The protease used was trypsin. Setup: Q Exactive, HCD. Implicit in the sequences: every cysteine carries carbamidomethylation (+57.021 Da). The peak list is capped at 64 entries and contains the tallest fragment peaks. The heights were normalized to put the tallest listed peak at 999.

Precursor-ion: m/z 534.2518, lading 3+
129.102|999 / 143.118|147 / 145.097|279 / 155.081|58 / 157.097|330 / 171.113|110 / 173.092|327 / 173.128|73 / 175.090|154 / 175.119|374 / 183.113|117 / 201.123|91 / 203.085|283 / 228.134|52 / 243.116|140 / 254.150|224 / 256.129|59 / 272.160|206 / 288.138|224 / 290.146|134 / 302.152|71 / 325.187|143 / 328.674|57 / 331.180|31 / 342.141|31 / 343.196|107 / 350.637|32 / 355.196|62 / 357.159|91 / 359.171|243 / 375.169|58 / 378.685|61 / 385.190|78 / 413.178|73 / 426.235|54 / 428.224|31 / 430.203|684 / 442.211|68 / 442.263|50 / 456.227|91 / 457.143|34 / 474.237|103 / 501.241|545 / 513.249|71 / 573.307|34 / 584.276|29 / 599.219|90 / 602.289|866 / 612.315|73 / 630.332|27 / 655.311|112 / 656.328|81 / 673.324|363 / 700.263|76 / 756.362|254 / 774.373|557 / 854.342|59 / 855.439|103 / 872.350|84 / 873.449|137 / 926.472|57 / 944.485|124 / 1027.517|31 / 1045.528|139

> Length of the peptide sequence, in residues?
16 residues long.

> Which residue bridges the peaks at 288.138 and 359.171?
The gap amounts to 71.033; the matching residue is alanine (A) at residue mass 71.037.

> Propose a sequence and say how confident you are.
* GVMAVTAVTATAAS[Phospho]DR 0.99

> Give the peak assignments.
129.102 is a(2); 143.118 is int AV-CO; 145.097 is int TA-CO; 155.081 is int TA-H2O; 157.097 is b(2); 171.113 is int AV; 173.092 is int TA; 173.128 is int VT-CO; 175.090 is int MA-CO; 175.119 is y(1); 183.113 is int VT-H2O; 201.123 is int VT; 203.085 is int MA; 254.150 is int AVT-H2O; 272.160 is int AVT; 288.138 is b(3); 290.146 is y(2); 302.152 is int VMA; 331.180 is a(4); 343.196 is int AVTA; 350.637 is y(6) 2+; 359.171 is b(4); 430.203 is y(4)-H3PO4; 457.143 is y(3); 501.241 is y(5)-H3PO4; 599.219 is y(5); 602.289 is y(6)-H3PO4; 612.315 is b(7)-H2O; 630.332 is b(7); 673.324 is y(7)-H3PO4; 700.263 is y(6); 774.373 is y(8)-H3PO4; 854.342 is y(8)-H2O; 872.350 is y(8); 873.449 is y(9)-H3PO4; 944.485 is y(10)-H3PO4; 1045.528 is y(11)-H3PO4